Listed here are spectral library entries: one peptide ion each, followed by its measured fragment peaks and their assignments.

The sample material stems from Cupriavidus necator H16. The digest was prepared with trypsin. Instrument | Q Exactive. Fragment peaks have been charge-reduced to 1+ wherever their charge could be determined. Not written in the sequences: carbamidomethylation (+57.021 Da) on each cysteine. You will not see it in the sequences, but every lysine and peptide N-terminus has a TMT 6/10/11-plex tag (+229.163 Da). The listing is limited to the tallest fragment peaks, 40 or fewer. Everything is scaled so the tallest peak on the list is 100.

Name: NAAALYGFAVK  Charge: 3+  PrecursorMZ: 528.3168
```text
1) 102.056:4
2) 110.072:11
3) 120.082:100 [imm(F)]
4) 136.077:77 [imm(Y)]
5) 143.119:6
6) 167.094:7
7) 173.150:6
8) 175.120:15
9) 177.103:10 [internal-GF-CO]
10) 203.077:4
11) 205.098:6 [internal-GF]
12) 230.172:38 [whole tag]
13) 338.184:4
14) 343.256:7
15) 344.215:5 [b1]
16) 374.226:4
17) 376.278:59 [y1]
18) 414.293:6
19) 415.253:9 [b2]
20) 461.247:4
21) 475.346:36 [y2]
22) 486.290:23 [b3]
23) 497.331:6
24) 515.341:17
25) 537.291:8
26) 546.383:28 [y3]
27) 557.326:62 [b4]
28) 642.416:6 [a5]
29) 670.411:48 [b5]
30) 693.451:7 [y4]
31) 711.344:7
32) 725.478:7
33) 750.473:11 [y5]
34) 833.473:7 [b6]
35) 858.412:4
36) 864.499:8
37) 890.496:21 [b7]
38) 958.564:4
39) 1055.522:7
40) 1178.659:4
```
Reliability: confident, 99%

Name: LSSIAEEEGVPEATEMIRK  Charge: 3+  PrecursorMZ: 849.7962
```text
1) 102.056:13 [imm(E)]
2) 175.120:13
3) 230.171:90 [whole tag]
4) 254.151:42 [internal-GVP]
5) 282.146:82
6) 301.245:18
7) 329.240:26
8) 343.256:18 [b1]
9) 376.277:66 [y1]
10) 395.230:26
11) 400.278:26
12) 464.252:51
13) 475.346:25
14) 482.263:12
15) 499.346:14
16) 517.320:16 [b3]
17) 546.383:19
18) 563.321:22
19) 630.404:21 [b4]
20) 674.442:17
21) 701.442:24 [b5]
22) 789.469:22
23) 830.484:25 [b6]
24) 860.507:23
25) 959.526:18 [b7]
26) 988.565:18
27) 1077.633:18 [y7]
28) 1088.568:12 [b8]
29) 1119.605:24
30) 1145.591:33 [b9]
31) 1200.547:15
32) 1244.660:13 [b10]
33) 1303.727:100 [y9]
34) 1305.720:18
35) 1370.654:24
36) 1459.814:14 [y11]
37) 1544.769:43
38) 2393.260:37
39) 2547.381:73 [p]
40) 2549.382:32
```
Reliability: confident, 99%

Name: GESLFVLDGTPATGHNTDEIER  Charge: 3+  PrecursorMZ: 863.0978
```text
1) 101.072:9
2) 110.072:30 [imm(H)]
3) 120.082:33 [imm(F)]
4) 141.103:8 [internal-PA-CO]
5) 157.098:5
6) 167.094:6 [internal-GH-CO]
7) 169.098:14 [internal-PA]
8) 172.109:9
9) 175.120:25 [y1]
10) 195.089:5 [internal-GH]
11) 229.120:6 [internal-LD]
12) 230.172:26 [whole tag]
13) 270.146:6 [internal-TPA]
14) 304.164:5 [y2]
15) 376.278:8
16) 416.241:15
17) 436.234:5
18) 503.269:12 [b3]
19) 546.291:19 [y4]
20) 588.358:10 [a4]
21) 616.353:55 [b4]
22) 684.428:5
23) 735.428:10 [a5]
24) 762.366:8 [y6]
25) 763.422:100 [b5]
26) 834.499:6
27) 859.381:5 [y7-NH3]
28) 876.408:24 [y7]
29) 975.575:14 [b7]
30) 1013.468:22 [y8]
31) 1070.490:27 [y9]
32) 1090.602:21 [b8]
33) 1147.621:12 [b9]
34) 1171.538:30 [y10]
35) 1242.573:16 [y11]
36) 1248.673:11 [b10]
37) 1321.619:17 [y12-H2O]
38) 1322.600:4 [y12-NH3]
39) 1339.628:91 [y12]
40) 1497.695:5 [y14]
```
Reliability: confident, 99%

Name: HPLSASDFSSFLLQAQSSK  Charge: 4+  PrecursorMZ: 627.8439
```text
1) 101.072:12 [imm(Q)]
2) 120.082:93 [imm(F)]
3) 173.151:4
4) 175.120:4
5) 200.104:6 [internal-QA]
6) 230.171:27 [whole tag]
7) 235.109:6 [internal-FS]
8) 242.151:7 [internal-LQ]
9) 339.236:5 [a1]
10) 367.231:30 [b1]
11) 376.277:26 [y1]
12) 463.310:27 [y2]
13) 549.374:19 [a3]
14) 550.342:44 [y3]
15) 577.368:16 [b3]
16) 646.390:11 [b4-H2O]
17) 660.391:9 [y4-H2O]
18) 661.373:9 [y4-NH3]
19) 664.401:14 [b4]
20) 678.400:21 [y4]
21) 704.360:7
22) 717.428:7 [b5-H2O]
23) 735.438:6 [b5]
24) 749.438:26 [y5]
25) 804.460:6 [b6-H2O]
26) 822.470:8 [b6]
27) 859.487:5 [y6-H2O]
28) 860.469:5 [y6-NH3]
29) 877.496:7 [y6]
30) 919.487:12 [b7-H2O]
31) 937.497:100 [b7]
32) 1056.572:16 [a8]
33) 1084.566:33 [b8]
34) 1153.588:33 [b9-H2O]
35) 1171.597:13 [b9]
36) 1222.609:62
37) 1240.619:52 [b10-H2O]
38) 1258.631:11 [b10]
39) 1377.702:5
40) 1387.686:15 [b11-H2O]
```
Reliability: confident, 99%

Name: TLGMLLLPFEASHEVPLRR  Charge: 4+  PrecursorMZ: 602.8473
```text
1) 104.054:5 [imm(M)]
2) 110.072:6 [imm(H)]
3) 120.082:18 [imm(F)]
4) 175.120:22 [y1]
5) 217.135:12 [internal-PF-CO]
6) 230.172:11 [whole tag]
7) 245.130:7 [internal-PF]
8) 374.173:5 [internal-PFE]
9) 376.277:23
10) 473.331:5 [a3]
11) 475.346:13
12) 485.331:4
13) 501.325:16 [b3]
14) 524.333:5 [y4-NH3]
15) 541.359:4 [y4]
16) 572.327:7
17) 632.366:46 [b4]
18) 640.426:5 [y5]
19) 665.362:4
20) 675.426:17
21) 717.455:6 [a5]
22) 745.450:55 [b5]
23) 788.510:6
24) 798.346:5
25) 800.436:9
26) 838.433:4
27) 858.535:27 [b6]
28) 869.460:12
29) 887.470:18
30) 927.536:5
31) 982.542:5
32) 993.562:4 [y8]
33) 1000.553:10
34) 1064.600:16 [y9]
35) 1175.624:4 [y10-H2O]
36) 1193.644:13 [y10]
37) 1340.711:21 [y11]
38) 1420.742:13 [y12-NH3]
39) 1437.764:100 [y12]
40) 1550.847:8 [y13]
```
Reliability: confident, 99%